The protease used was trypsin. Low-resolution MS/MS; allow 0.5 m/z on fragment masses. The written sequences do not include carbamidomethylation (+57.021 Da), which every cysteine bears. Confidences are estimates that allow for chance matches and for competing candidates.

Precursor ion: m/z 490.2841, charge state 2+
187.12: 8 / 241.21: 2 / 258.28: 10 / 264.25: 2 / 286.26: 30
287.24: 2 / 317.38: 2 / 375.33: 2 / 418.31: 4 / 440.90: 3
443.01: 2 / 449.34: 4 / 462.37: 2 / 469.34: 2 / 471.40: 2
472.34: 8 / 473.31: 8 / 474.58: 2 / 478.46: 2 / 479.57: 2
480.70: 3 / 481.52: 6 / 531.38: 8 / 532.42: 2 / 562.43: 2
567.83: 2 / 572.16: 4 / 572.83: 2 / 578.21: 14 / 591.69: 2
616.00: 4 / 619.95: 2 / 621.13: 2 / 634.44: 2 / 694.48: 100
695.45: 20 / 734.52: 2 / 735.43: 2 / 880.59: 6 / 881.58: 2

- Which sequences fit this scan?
  VWYLTGLK
Est. probability: 99%
Alternative assignments: -

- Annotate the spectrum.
  418.31 [y4], 531.38 [y5], 694.48 [y6], 880.59 [y7], 440.90 [y7^2], 286.26 [b2], 449.34 [b3], 258.28 [a2], 481.52 [prec-18^2], 532.42 [y5+i], 695.45 [y6+i], 881.58 [y7+i]

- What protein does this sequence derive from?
  Protein tweety homolog (A0A8W8MD49), residues 415 to 422; number of other genes with the same peptide: 2.

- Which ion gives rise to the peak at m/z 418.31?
  Ion y4 is the peak at m/z 418.31: the last 4 residues (TGLK), charge 1+.

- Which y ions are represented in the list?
  y4, y5, y6 and y7.